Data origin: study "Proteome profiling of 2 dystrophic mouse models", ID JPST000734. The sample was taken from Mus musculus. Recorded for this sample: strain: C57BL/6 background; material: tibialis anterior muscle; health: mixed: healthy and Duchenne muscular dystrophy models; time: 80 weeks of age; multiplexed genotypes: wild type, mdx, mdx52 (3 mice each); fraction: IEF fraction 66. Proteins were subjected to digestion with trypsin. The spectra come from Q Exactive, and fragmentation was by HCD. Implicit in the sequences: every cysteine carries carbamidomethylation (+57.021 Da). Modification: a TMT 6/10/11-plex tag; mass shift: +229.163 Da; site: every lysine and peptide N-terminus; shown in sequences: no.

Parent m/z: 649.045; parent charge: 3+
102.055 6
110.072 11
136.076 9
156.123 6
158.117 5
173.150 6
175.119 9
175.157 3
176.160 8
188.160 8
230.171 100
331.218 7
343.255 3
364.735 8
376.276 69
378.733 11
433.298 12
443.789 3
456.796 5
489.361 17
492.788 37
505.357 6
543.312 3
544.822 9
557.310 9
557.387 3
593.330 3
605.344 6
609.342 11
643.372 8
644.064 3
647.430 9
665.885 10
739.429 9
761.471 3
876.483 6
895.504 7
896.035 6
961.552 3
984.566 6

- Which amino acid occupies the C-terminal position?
  Lysine, symbol K.

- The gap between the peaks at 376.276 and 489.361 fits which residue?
  Gap of 113.085 observed, consistent with residue mass 113.084 for leucine or isoleucine (L/I).

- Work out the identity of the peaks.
  - 376.28: y1 +K
- 489.36: y2 +I
- 647.43: y4 +GT
- 761.47: y5 +N
- 961.55: y7 +EA
- 343.26: b1 +L
- 378.73: b4++ +RQE
- 984.57: b6 +LD
- 492.79: b6++
- 557.31: b7++ +E
- 739.43: b4-NH3
- 643.37: precursor-NH3+++
- 102.06: immonium E
- 230.17: whole tag

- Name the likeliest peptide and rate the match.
  1. LRQELDEANGTIK [99%]

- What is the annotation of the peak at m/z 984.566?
  m/z 984.566: b6, the first 6 residues (LRQELD), charge 1+.